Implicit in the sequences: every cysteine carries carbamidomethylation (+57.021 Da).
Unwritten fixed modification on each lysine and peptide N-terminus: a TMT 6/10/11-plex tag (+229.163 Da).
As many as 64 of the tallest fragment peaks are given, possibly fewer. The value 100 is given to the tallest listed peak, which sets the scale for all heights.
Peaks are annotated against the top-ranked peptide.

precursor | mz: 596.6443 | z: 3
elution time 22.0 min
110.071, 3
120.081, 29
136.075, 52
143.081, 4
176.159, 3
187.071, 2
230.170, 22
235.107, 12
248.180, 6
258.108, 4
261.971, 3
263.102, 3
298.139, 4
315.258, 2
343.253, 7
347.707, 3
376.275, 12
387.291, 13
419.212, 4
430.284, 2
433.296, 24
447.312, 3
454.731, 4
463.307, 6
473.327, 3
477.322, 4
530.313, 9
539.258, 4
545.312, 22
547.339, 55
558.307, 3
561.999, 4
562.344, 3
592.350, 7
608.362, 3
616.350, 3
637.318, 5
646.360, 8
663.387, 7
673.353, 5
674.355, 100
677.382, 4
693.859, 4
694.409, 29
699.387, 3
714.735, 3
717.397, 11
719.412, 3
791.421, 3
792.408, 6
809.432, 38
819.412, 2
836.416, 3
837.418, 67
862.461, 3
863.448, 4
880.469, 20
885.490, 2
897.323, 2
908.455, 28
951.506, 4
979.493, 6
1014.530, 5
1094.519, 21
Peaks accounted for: no ion series assigned
Match: unidentified
Observed mass: 1786.911 Da

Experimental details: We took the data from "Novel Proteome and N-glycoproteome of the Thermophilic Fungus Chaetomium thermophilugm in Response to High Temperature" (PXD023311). The sample under study is from Thermochaetoides thermophila. Sample details: strain: CGMCC 3.17990; material: mycelium; medium: CCM medium; time: 3 days growth; temperature: 30, 50 and 55 °C mixed in one TMT set; fraction: 9. The enzyme used for digestion was trypsin. MS/MS on Q Exactive Plus, fragmentation by HCD.